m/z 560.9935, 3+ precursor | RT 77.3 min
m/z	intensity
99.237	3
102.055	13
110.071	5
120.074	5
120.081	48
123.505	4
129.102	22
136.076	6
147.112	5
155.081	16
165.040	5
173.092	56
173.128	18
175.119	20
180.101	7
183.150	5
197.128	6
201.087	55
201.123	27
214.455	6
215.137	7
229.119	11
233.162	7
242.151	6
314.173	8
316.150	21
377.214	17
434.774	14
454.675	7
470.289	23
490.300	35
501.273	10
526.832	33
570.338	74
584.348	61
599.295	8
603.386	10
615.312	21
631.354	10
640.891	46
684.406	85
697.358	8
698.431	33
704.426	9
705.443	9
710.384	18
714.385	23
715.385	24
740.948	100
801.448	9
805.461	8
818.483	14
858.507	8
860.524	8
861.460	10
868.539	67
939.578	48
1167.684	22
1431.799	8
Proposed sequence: AELSIDLAGLKPQVAR
P(correct): 99%
Chemical formula: C74H129N21O23; Backbone bonds with an ion: 11 of 15; Source protein: Aquarius, putative (TGME49_314410, S8G2P7); Location: 930-945; Observed mass: 1679.959 Da
Fragment assignments: imm E 102.055, a2 173.092, internal LS-CO 173.128, y1 175.119, b2 201.087, internal LS 201.123, internal ID 229.119, internal LAG 242.151, b3 314.173, internal SID 316.150, y8++ 434.774, y9++ 470.289, y10++ 526.832, y5 570.338, y11++ 584.348, y12++ 640.891, y13++ 684.406, y6 698.431, y14++ 740.948, y15++ 805.461, y8 868.539, y9 939.578, y11 1167.684

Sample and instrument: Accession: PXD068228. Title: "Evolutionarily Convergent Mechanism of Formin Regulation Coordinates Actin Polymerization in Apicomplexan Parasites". The specimen is from Toxoplasma gondii ME49. Sample details: strain: ME49; extract: in-gel tryptic digest. Proteolytic enzyme: trypsin. MS used: Orbitrap Eclipse.